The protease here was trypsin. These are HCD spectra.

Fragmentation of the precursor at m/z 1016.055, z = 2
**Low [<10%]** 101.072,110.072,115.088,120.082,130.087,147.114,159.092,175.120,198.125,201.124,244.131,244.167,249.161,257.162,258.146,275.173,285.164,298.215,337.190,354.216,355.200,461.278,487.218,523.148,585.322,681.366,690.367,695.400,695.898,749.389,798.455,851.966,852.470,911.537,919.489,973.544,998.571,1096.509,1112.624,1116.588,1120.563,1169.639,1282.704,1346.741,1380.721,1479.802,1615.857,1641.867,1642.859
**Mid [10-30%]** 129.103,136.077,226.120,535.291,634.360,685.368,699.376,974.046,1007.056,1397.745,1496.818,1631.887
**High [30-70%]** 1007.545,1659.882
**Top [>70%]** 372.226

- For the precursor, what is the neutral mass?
  2030.095 Da, obtained as 2 × (m/z − 1.00728).

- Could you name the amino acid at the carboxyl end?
  Residue: lysine (K).

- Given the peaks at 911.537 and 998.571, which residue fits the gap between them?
  They sit 87.034 apart, and that matches serine (S) (residue mass 87.032).

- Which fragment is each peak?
  147.114 y1 | 275.173 y2 | 372.226 y3 | 535.291 y4 | 634.360 y5 | 749.389 y6 | 919.489 y8 | 1120.563 y10 | 1346.741 y12 | 685.368 b6 | 798.455 b7 | 911.537 b8 | 998.571 b9 | 1112.624 b10 | 1169.639 b11 | 585.322 b11++ | 1397.745 b13 | 699.376 b13++ | 1496.818 b14 | 1659.882 b15 | 129.103 y1-H2O | 130.087 y1-NH3 | 257.162 y2-H2O | 258.146 y2-NH3 | 354.216 y3-H2O | 355.200 y3-NH3 | 1615.857 y15-H2O | 1380.721 b13-NH3 | 690.367 b13-H2O++ | 1479.802 b14-NH3 | 1641.867 b15-H2O | 1642.859 b15-NH3 | 101.072 a1 | 1631.887 a15 | 1007.056 precursor-H2O++ | 1007.545 precursor-NH3++ | 198.125 internal PQ-CO | 201.124 internal LS | 226.120 internal PQ | 136.077 immonium Y

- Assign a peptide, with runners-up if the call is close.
  QRITADLLSNGIDVYPQK 0.99

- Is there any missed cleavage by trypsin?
  Yes, 1; the enzyme did not cut after R2.